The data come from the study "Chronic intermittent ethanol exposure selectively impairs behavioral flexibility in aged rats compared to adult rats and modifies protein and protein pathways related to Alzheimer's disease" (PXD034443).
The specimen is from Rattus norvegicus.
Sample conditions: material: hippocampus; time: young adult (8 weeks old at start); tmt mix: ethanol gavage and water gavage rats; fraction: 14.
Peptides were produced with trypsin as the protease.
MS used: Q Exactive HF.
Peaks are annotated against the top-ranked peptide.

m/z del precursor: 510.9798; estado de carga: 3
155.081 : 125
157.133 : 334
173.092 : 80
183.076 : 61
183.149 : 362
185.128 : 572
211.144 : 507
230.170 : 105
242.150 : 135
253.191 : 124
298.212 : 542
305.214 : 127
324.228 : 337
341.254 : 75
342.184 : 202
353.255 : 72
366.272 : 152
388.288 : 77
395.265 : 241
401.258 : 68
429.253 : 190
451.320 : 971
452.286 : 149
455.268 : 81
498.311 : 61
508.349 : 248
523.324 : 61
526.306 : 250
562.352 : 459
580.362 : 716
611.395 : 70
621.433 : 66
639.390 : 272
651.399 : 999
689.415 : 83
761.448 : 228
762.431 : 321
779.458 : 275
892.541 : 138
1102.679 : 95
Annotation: y1 +K(tmtpro) (451.320), y2 +E (580.362), y3 +A (651.399), y4 +Q (779.458), y5 +L (892.541), y7 +PL (1102.679), b2 +IA (185.128), b3 +L (298.212), b4 +M (429.253), b5 +P (526.306), b6 +L (639.390), y2-H2O (562.352), y4-H2O (761.448), y4-NH3 (762.431), a2 (157.133), a4 (401.258), a5 (498.311), a6 (611.395), internal PL-CO (183.149), internal PL (211.144), internal LQ (242.150), internal PLL (324.228), internal LMP (342.184), internal PLLQ (452.286), internal LMPL (455.268), internal PLLQA (523.324), intact tag (305.214)
Call: IALMPLLQAEK(tmtpro)
Confidence: 99%
PTMs: a TMTpro tag on K11 | Monoisotopic mass: 1529.9176 Da | Precursor mass error: -0.0 ppm | Intensity explained: 85% | Bond coverage: 9 of 10 | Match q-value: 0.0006 | Precursor neutral mass: 1529.918 Da